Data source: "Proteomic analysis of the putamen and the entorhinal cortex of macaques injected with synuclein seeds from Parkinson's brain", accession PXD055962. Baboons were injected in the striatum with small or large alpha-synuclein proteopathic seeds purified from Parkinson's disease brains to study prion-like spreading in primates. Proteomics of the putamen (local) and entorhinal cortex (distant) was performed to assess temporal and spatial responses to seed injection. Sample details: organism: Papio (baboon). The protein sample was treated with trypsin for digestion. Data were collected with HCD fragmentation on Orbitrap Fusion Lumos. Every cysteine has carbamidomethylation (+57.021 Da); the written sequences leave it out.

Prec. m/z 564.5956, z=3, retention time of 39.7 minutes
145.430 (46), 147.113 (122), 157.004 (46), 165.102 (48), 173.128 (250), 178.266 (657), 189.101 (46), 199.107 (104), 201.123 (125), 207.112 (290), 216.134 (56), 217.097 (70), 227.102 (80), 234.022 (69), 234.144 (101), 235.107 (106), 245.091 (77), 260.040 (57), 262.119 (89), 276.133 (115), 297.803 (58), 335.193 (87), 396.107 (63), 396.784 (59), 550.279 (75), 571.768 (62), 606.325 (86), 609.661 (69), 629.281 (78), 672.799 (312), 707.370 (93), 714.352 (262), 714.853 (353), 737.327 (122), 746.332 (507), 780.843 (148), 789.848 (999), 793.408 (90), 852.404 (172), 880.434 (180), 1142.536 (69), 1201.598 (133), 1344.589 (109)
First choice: ISFSDDFSKN[Deamidated]GSATSK
Conf.: 0.98
Elemental formula: C72H110N18O29
Share of listed intensity explained: 59%
Source protein: Reticulon (RTN4, A0A096N0R3)
Precursor neutral mass: 1690.765 Da
Residues the ladder does not order: D6-F7, K9-N10, G11-A13
Ion assignments: 147.113 y1, 173.128 a2, 201.123 b2, 207.112 internal SF-CO, 216.134 y2-H2O, 217.097 internal SF-H2O, 234.144 y2, 235.107 internal SF, 335.193 y3, 550.279 y6, 571.768 y11++, 629.281 y12++, 672.799 y13++, 737.327 y14-H2O++, 746.332 y14++, 780.843 y15-H2O++, 789.848 y15++, 793.408 y8, 880.434 y9, 1142.536 y11, 1344.589 y13